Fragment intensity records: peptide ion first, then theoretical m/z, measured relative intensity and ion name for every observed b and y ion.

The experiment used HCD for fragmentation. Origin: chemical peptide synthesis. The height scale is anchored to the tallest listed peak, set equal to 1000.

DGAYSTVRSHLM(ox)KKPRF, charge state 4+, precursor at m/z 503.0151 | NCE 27
166.086 / 77 "y1"
173.056 / 199 "b2"
244.093 / 92 "b3"
411.736 / 7 "y6 2+"
419.240 / 15 "y3"
439.252 / 6 "y10 3+"
468.278 / 21 "y7 2+"
472.275 / 22 "y11 3+"
505.957 / 79 "y12 3+"
534.968 / 526 "y13 3+"
536.808 / 8 "y8 2+"
547.335 / 8 "y4"
563.291 / 8 "b15 3+"
580.324 / 8 "y9 2+"
589.323 / 1000 "y14 3+"
613.002 / 415 "y15 3+"
632.009 / 137 "y16 3+"
675.430 / 15 "y5"
758.432 / 16 "y12 2+"
801.948 / 20 "y13 2+"

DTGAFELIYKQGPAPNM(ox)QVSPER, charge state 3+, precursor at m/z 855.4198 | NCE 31
175.119 / 205 "y1"
217.082 / 225 "b2"
274.103 / 657 "b3"
345.140 / 814 "b4"
401.214 / 444 "y3"
431.708 / 49 "y7 2+"
488.246 / 671 "y4"
488.729 / 41 "y8 2+"
492.209 / 218 "b5"
537.256 / 1000 "y9 2+"
572.774 / 47 "y10 2+"
587.315 / 251 "y5"
621.251 / 243 "b6"
649.812 / 142 "y12 2+"
713.841 / 88 "y13 2+"
715.373 / 223 "y6"
734.336 / 343 "b7"
746.378 / 146 "b14 2+"
777.888 / 441 "y14 2+"
847.420 / 182 "b8"
859.420 / 659 "y15 2+"
862.409 / 128 "y7"
915.962 / 352 "y16 2+"
972.504 / 310 "y17 2+"
976.452 / 84 "y8"
1037.025 / 248 "y18 2+"
1073.504 / 492 "y9"
1110.560 / 226 "y19 2+"
1138.578 / 27 "b10"
1144.542 / 68 "y10"
1174.589 / 88 "y21 2+"
1241.594 / 176 "y11"
1266.636 / 63 "b11"
1298.616 / 320 "y12"
1323.658 / 48 "b12"
1426.674 / 146 "y13"
1491.748 / 49 "b14"
1554.769 / 39 "y14"

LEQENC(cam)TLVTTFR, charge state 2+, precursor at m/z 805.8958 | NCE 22
175.119 / 90 "y1"
243.134 / 172 "b2"
322.187 / 138 "y2"
371.193 / 214 "b3"
423.235 / 281 "y3"
500.235 / 159 "b4"
524.283 / 1000 "y4"
556.282 / 10 "y9 2+"
614.278 / 108 "b5"
620.803 / 13 "y10 2+"
623.351 / 427 "y5"
684.832 / 831 "y11 2+"
736.435 / 191 "y6"
749.354 / 91 "y12 2+"
774.309 / 77 "b6"
837.483 / 302 "y7"
875.356 / 50 "b7"
988.440 / 101 "b8"
997.514 / 246 "y8"
1087.509 / 221 "b9"
1111.556 / 357 "y9"
1188.557 / 50 "b10"
1240.599 / 261 "y10"
1289.604 / 14 "b11"
1368.658 / 111 "y11"
1436.673 / 7 "b12"

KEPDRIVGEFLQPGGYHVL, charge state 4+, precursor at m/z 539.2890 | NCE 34
132.102 / 84 "y1"
231.170 / 41 "y2"
258.145 / 77 "b2"
299.171 / 4 "b8 3+"
313.666 / 6 "b5 2+"
323.171 / 13 "y6 2+"
355.198 / 8 "b3"
368.229 / 149 "y3"
370.208 / 10 "b6 2+"
371.698 / 460 "y7 2+"
419.743 / 27 "b7 2+"
448.253 / 28 "b8 2+"
512.775 / 519 "b9 2+"
531.293 / 32 "y4"
586.309 / 1000 "b10 2+"
588.314 / 43 "y5"
626.326 / 14 "b5"
642.851 / 297 "b11 2+"
645.336 / 124 "y6"
706.880 / 53 "b12 2+"
739.410 / 24 "b6"
742.388 / 593 "y7"
838.478 / 30 "b7"
1024.542 / 77 "b9"
1171.611 / 58 "b10"
1284.695 / 11 "b11"